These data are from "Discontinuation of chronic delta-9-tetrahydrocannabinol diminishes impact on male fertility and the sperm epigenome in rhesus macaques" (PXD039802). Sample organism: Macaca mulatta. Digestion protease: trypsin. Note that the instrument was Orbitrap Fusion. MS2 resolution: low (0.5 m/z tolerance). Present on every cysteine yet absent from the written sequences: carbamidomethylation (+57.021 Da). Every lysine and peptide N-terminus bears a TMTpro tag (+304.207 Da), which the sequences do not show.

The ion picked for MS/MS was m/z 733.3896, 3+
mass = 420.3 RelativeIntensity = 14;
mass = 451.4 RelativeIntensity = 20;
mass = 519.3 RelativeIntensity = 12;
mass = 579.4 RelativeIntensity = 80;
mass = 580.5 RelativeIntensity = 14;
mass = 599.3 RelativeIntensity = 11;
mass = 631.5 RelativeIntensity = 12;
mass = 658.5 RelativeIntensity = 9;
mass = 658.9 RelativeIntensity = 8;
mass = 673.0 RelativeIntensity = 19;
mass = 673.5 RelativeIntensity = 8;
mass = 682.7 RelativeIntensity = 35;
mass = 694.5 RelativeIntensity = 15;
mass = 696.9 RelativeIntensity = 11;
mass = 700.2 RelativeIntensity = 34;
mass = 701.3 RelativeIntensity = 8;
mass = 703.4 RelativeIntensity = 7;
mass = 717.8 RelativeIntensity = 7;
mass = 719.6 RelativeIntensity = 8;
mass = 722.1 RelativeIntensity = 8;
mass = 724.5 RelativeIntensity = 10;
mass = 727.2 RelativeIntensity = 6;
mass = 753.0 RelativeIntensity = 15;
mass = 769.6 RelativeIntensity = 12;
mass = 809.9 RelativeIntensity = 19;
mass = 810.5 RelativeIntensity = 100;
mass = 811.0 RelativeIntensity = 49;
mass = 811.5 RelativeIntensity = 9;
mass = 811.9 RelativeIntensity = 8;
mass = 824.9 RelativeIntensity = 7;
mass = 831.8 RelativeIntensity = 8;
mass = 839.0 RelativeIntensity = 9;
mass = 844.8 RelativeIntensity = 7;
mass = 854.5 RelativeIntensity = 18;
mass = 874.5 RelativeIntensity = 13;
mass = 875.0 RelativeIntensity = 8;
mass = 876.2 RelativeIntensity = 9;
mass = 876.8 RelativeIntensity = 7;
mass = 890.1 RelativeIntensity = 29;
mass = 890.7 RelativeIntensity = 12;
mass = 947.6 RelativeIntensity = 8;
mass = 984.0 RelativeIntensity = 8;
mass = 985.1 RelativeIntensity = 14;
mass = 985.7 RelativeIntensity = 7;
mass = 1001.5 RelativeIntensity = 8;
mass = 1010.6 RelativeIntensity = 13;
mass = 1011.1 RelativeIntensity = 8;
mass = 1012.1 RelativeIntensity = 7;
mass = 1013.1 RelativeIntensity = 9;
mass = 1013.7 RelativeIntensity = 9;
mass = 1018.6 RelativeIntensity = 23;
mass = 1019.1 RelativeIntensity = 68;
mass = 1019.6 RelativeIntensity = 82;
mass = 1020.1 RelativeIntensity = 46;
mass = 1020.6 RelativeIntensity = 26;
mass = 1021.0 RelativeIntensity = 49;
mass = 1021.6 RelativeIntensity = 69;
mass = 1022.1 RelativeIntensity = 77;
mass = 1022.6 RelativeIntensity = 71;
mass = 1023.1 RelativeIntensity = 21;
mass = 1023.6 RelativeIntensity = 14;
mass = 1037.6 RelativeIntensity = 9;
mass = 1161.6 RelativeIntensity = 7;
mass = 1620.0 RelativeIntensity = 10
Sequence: DKGQCFCDGAK
Posterior probability: 99%
Mods: only the fixed ones
Formula: C75[13C]21H155N19[15N]6O28S2
Monoisotopic mass: 2197.1441 Da
Error: +1.3 ppm
Bonds covered: 8 of 10
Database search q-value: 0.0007
Assigned peaks: 451.4: y1, 579.4: y3, 694.5: y4, 854.5: y5, 1001.5: y6, 1161.6: y7, 890.1: y10 2+, 420.3: b1, 1037.6: b4, 519.3: b4 2+, 599.3: b5 2+, 673.0: b6 2+, 753.0: b7 2+, 1620.0: b8, 810.5: b8 2+, 839.0: b9 2+, 874.5: b10 2+, 1019.6: b4-H2O, 580.5: y3 13C